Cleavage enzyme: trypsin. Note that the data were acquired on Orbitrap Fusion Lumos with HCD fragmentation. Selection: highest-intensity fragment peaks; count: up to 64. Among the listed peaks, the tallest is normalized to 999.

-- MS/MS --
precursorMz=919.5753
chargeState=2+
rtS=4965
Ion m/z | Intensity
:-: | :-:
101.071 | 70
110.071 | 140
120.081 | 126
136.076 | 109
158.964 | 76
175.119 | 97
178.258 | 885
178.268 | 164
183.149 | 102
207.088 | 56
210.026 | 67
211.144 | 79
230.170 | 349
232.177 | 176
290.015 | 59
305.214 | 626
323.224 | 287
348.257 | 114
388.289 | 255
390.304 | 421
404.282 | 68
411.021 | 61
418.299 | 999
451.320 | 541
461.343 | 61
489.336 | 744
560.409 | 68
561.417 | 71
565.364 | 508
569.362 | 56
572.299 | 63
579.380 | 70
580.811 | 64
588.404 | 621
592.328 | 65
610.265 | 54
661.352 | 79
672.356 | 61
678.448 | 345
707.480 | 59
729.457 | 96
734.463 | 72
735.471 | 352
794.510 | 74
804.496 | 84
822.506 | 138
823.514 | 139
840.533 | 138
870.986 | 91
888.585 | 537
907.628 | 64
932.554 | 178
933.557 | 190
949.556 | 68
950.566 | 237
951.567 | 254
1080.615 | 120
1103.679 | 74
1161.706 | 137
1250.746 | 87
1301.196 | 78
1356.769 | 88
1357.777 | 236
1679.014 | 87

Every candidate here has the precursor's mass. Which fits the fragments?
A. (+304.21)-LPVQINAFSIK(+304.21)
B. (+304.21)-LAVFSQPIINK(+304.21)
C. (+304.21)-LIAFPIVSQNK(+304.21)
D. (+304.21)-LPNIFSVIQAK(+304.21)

Answer: B
Matched b and y ions per candidate: 2 for A, 12 for B, 3 for C and 2 for D.

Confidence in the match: high
What each peak is: 101.07 Q immonium, 120.08 F immonium, 183.15 int. PI-CO, 211.14 int. PI, 305.21 tag ion, 390.30 a1, 418.30 b1, 451.32 y1, 461.34 a2, 489.34 b2, 560.41 a3, 565.36 y2, 588.40 b3, 678.45 y3, 707.48 a4, 735.47 b4, 794.51 a5, 804.50 b5-H2O, 822.51 b5, 823.51 b5 M+1, 888.59 y5, 932.55 b6-H2O, 933.56 b6-H2O M+1, 950.57 b6, 951.57 b6 M+1, 1103.68 y7, 1250.75 y8